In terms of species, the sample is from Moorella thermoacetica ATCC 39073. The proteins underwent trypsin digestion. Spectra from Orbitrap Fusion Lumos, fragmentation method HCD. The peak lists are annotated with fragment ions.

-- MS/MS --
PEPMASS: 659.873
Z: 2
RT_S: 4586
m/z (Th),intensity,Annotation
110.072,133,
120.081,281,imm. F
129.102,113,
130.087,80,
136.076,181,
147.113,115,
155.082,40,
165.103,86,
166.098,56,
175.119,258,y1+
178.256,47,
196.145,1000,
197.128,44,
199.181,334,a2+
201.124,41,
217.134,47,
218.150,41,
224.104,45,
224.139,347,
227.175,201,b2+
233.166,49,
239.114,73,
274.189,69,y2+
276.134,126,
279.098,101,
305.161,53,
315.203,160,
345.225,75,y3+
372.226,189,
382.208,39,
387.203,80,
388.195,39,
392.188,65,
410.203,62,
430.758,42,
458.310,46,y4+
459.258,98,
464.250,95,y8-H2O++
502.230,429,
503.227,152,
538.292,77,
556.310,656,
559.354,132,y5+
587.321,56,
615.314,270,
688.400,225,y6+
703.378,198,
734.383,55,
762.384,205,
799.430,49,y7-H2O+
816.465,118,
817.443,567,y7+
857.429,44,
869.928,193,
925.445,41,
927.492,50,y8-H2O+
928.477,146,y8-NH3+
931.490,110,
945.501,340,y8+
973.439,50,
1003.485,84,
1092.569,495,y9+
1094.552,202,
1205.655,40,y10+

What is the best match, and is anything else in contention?
1. LLFQEETLAVR: 99%

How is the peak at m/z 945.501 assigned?
m/z 945.501 is due to y8+, that is, the last 8 residues (QEETLAVR), charge 1+.